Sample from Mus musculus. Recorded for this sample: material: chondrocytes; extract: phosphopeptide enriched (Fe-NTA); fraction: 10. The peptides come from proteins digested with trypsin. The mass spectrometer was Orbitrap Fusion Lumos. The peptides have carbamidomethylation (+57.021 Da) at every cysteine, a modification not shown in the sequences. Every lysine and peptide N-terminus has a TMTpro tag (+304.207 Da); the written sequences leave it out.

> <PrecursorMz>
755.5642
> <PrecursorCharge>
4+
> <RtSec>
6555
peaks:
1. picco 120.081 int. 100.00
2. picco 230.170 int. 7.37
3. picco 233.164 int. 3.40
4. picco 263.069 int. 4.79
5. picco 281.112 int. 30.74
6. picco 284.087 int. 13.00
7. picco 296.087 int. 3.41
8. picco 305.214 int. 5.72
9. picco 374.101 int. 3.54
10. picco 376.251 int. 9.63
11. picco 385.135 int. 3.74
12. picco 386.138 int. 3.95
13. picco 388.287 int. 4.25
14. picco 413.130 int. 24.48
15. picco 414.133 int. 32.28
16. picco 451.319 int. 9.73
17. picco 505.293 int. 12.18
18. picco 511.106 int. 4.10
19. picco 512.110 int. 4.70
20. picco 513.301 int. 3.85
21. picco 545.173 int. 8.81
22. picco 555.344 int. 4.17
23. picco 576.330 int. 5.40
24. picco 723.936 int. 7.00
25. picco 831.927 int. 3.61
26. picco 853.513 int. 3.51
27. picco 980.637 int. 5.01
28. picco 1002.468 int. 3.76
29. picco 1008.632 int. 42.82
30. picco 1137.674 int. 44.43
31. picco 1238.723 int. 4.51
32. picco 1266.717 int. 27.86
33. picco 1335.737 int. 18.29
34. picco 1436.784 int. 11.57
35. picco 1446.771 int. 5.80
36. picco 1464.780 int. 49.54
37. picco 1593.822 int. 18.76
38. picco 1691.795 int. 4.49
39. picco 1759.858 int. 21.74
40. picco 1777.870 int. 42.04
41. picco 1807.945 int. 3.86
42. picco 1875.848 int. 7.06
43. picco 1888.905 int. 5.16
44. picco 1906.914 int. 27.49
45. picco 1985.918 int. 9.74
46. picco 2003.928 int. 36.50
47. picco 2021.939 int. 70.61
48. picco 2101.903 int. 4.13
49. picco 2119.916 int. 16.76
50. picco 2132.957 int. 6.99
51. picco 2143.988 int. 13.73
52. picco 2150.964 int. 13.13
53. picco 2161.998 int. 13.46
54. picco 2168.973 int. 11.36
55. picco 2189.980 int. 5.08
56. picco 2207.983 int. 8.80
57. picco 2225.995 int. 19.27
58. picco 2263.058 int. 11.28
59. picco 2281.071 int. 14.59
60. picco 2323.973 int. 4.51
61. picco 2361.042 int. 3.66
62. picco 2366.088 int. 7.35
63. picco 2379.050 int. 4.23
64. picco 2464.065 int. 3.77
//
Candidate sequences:
- AEAKEES(ph)EES(ph)DEDM(ox)GFGLFD (prob. 99%)
Elemental formula: C109[13C]14H187N23[15N]4O54P2S; Theoretical neutral mass: 3018.2264 Da; Share of listed intensity explained: 44%; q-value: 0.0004; Neutral mass: 3018.228 Da; Order not fixed by the main ion series: S7-E9, S10-L18, F19-D20
Assignments:
281.112: y2
376.251: b1
505.293: b2
576.330: b3
1008.632: b4
1137.674: b5
1266.717: b6
1691.795: b9
1335.737: b7-H3PO4
1464.780: b8-H3PO4
1593.822: b9-H3PO4
1875.848: b11-H3PO4
2119.916: b13-H3PO4
2323.973: b15-H3PO4
980.637: a4
1238.723: a6
263.069: DM(ox) internal
120.081: F immonium
305.214: tag ion